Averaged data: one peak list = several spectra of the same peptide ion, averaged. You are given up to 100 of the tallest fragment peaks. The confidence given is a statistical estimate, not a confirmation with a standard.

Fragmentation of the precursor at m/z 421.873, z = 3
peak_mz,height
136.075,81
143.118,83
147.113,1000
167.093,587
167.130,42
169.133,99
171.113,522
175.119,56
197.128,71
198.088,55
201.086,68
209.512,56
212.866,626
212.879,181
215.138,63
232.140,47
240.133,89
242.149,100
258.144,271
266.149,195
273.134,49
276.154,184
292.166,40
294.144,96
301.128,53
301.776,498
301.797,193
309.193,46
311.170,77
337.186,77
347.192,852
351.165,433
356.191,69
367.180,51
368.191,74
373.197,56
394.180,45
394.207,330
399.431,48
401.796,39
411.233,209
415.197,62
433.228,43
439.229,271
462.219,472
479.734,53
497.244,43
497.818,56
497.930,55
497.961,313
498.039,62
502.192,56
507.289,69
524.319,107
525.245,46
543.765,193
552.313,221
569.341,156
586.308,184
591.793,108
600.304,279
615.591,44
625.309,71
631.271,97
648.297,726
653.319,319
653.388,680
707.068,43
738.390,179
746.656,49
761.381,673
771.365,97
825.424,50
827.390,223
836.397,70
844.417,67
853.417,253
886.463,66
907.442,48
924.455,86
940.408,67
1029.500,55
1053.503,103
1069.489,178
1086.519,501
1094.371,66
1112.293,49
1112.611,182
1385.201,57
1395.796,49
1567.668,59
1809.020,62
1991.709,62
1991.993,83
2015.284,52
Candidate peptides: {"IGANM(+15.99)IWDAEK": "99%"}
From protein: Cysteine synthase A (cysK, P0ABK5)
Species: Escherichia coli
Order not shown by the fragments: I1-G2
Fragment matches: 147.113 y1, 276.154 y2, 347.192 y3, 462.219 y4, 648.297 y5, 761.381 y6, 171.113 b2, 242.149 b3, 356.191 b4, 258.144 y2-18, 631.271 y5-17, 844.417 y7-64, 1029.500 y9-64, 1086.519 y10-64, 439.229 b5-64, 552.313 b6-64, 738.390 b7-64, 853.417 b8-64, 924.455 b9-64, 1053.503 b10-64, 143.118 a2, 415.197 int(IWD), 502.192 int(WDAE)

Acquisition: Sample from Escherichia coli. Fragmentation by HCD.